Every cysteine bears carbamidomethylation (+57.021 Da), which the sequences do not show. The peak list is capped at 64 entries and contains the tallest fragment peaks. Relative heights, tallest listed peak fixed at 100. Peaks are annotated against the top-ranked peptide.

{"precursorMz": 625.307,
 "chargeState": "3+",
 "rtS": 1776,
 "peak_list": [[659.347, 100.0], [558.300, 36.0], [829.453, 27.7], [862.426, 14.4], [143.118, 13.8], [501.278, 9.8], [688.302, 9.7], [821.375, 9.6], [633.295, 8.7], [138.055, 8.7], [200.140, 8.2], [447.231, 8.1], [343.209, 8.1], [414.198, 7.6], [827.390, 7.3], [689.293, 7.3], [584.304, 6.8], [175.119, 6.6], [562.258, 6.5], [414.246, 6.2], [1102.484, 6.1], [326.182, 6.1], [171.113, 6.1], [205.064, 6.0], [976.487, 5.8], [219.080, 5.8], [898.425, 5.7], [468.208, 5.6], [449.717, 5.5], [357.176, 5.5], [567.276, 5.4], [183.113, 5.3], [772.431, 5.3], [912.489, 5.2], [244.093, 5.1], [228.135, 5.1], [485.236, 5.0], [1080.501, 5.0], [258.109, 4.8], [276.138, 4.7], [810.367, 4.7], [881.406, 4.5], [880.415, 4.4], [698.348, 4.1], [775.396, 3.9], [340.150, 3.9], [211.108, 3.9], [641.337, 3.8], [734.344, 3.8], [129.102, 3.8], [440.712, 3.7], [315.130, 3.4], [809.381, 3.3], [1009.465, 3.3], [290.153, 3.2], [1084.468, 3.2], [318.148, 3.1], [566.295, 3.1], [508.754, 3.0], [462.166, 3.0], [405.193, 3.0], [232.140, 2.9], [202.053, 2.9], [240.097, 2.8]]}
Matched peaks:
175.12: y1 +R
343.21: y3 +PA
414.25: y4 +A
501.28: y5 +S
558.30: y6 +G
659.35: y7 +T
772.43: y8 +I
829.45: y9 +G
976.49: y10 +M[+15.9949]
228.14: b2 +QV
357.18: b3 +E
485.24: b4 +Q
584.30: b5 +V
698.35: b6 +N
827.39: b7 +E
898.43: b8 +A
1102.48: b10 +M[+15.9949]G
326.18: y3-NH3
641.34: y7-H2O
912.49: y10-CH4SO
211.11: b2-NH3
340.15: b3-NH3
468.21: b4-NH3
566.30: b5-H2O
567.28: b5-NH3
809.38: b7-H2O
810.37: b7-NH3
880.42: b8-H2O
881.41: b8-NH3
1084.47: b10-H2O
200.14: a2
143.12: internal GI-CO
171.11: internal GI
205.06: internal M[+15.9949]G
219.08: internal AM[+15.9949]
240.10: internal EQ-H2O
244.09: internal NE
258.11: internal EQ
315.13: internal NEA
318.15: internal M[+15.9949]GI
414.20: internal VNEA
462.17: internal NEAM[+15.9949]
Best hit: QVEQVNEAM[+15.9949]GITGSAPAR 0.99
Modifications: oxidation on M9
Calculated monoisotopic mass: 1872.9000 Da
Backbone bonds with an ion: 15 of 17
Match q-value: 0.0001
Source protein: DNA-directed RNA polymerase subunit beta' (rpoC2, P73334)
Location: 1144-1161

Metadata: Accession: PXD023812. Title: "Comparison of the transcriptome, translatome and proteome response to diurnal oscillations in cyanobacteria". The analysed material came from Synechocystis sp. PCC 6803 substr. GT-I. Sample conditions: strain: PCC 6803 substrain GT-I; material: cells; medium: BG-11; setting: turbidostat photobioreactor, artificial day-night light regime, 7% CO2. Proteins were digested with trypsin. Spectra from Q Exactive HF, fragmentation method HCD.